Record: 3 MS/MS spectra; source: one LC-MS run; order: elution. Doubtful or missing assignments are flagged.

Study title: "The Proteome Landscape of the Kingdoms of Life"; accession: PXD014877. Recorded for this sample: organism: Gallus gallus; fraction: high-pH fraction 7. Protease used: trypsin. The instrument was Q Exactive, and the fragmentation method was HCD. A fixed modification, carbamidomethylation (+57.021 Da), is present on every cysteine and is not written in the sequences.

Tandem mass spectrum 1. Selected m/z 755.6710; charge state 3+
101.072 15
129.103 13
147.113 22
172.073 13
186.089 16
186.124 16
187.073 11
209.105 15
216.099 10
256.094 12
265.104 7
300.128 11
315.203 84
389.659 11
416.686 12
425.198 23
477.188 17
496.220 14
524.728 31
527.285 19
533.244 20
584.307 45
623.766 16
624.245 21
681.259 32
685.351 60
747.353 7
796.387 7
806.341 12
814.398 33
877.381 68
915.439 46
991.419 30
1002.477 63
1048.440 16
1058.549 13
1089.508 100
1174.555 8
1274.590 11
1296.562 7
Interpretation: ANGEHN(+0.98)GPVNGQSSTETGPDPAK
Posterior probability: 55%
Alternative assignments: AN(+0.98)GEHNGPVNGQSSTETGPDPAK (confidence 40%)
Neutral mass: 2263.991 Da
Annotation (first sequence):
101.072 15 imm. Q
129.103 13 y1-H2O
147.113 22 y1
172.073 13 internal NG
186.089 16 b2
186.124 16 n/a
187.073 11 internal GE
209.105 15 n/a
216.099 10 internal QS
256.094 12 n/a
265.104 7 n/a
300.128 11 n/a
315.203 84 y3
389.659 11 b8++
416.686 12 n/a
425.198 23 n/a
477.188 17 n/a
496.220 14 b10++
524.728 31 b11++
527.285 19 y5
533.244 20 n/a
584.307 45 y6
623.766 16 b13-NH3++
624.245 21 b6
681.259 32 b7
685.351 60 y7
747.353 7 n/a
796.387 7 y8-H2O
806.341 12 n/a
814.398 33 y8
877.381 68 b9
915.439 46 y9
991.419 30 b10
1002.477 63 y10
1048.440 16 b11
1058.549 13 n/a
1089.508 100 y11
1174.555 8 n/a
1274.590 11 y13
1296.562 7 n/a

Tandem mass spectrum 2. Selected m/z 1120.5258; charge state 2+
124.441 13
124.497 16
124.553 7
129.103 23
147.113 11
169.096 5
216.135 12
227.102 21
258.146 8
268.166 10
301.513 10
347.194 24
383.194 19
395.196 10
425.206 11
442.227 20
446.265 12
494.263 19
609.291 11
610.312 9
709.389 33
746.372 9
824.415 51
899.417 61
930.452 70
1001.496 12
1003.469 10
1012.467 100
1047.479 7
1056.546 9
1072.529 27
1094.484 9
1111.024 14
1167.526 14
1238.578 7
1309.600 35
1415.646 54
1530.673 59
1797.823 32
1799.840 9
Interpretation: SKPEPAVN(+0.98)GGGGDAAPSGNEVAEK as its M+1 isotope
Posterior probability: 90%
Share of listed intensity explained: 91% | Bonds covered: 12 of 23 | Neutral mass: 2239.037 Da (M+1 peak)
Annotation:
124.441 13 n/a
124.497 16 n/a
124.553 7 n/a
129.103 23 y1-H2O
147.113 11 y1
169.096 5 internal PA
216.135 12 b2
227.102 21 internal PE
258.146 8 y2-H2O
268.166 10 internal PAV
301.513 10 n/a
347.194 24 y3
383.194 19 internal PAVN(+0.98)
395.196 10 internal PEPA
425.206 11 b4-NH3
442.227 20 b4
446.265 12 y4
494.263 19 internal PEPAV
609.291 11 internal PEPAVN(+0.98)
610.312 9 b6
709.389 33 b7
746.372 9 y7
824.415 51 b8
899.417 61 y20++
930.452 70 y9
1001.496 12 y10
1003.469 10 y22-H2O++
1012.467 100 y22++
1047.479 7 n/a
1056.546 9 n/a
1072.529 27 y11
1094.484 9 n/a
1111.024 14 parent-H2O++
1167.526 14 b13
1238.578 7 b14
1309.600 35 b15
1415.646 54 y16
1530.673 59 y17
1797.823 32 y20
1799.840 9 n/a

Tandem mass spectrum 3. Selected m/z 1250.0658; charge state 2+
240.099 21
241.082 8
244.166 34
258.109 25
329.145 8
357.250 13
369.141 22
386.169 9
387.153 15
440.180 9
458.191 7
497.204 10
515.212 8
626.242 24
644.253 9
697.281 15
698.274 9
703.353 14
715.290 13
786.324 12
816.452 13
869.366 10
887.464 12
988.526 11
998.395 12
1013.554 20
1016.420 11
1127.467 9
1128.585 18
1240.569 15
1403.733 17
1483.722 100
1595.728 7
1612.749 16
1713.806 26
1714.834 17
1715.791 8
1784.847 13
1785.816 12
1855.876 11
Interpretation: EQEQEAATEPEEN(+0.98)GLEEEVLPK
Posterior probability: 98%
Share of listed intensity explained: 76% | Bonds covered: 12 of 21 | Neutral mass: 2498.117 Da
Annotation:
240.099 21 b2-H2O
241.082 8 b2-NH3
244.166 34 y2
258.109 25 b2
329.145 8 internal QEA
357.250 13 y3
369.141 22 b3-H2O
386.169 9 internal QEQ
387.153 15 b3
440.180 9 n/a
458.191 7 internal EQEA
497.204 10 b4-H2O
515.212 8 b4
626.242 24 b5-H2O
644.253 9 b5
697.281 15 b6-H2O
698.274 9 n/a
703.353 14 n/a
715.290 13 b6
786.324 12 b7
816.452 13 n/a
869.366 10 b8-H2O
887.464 12 n/a
988.526 11 n/a
998.395 12 n/a
1013.554 20 y9
1016.420 11 b9
1127.467 9 n/a
1128.585 18 y10
1240.569 15 n/a
1403.733 17 n/a
1483.722 100 y13
1595.728 7 y14-NH3
1612.749 16 y14
1713.806 26 y15
1714.834 17 n/a
1715.791 8 n/a
1784.847 13 y16
1785.816 12 n/a
1855.876 11 y17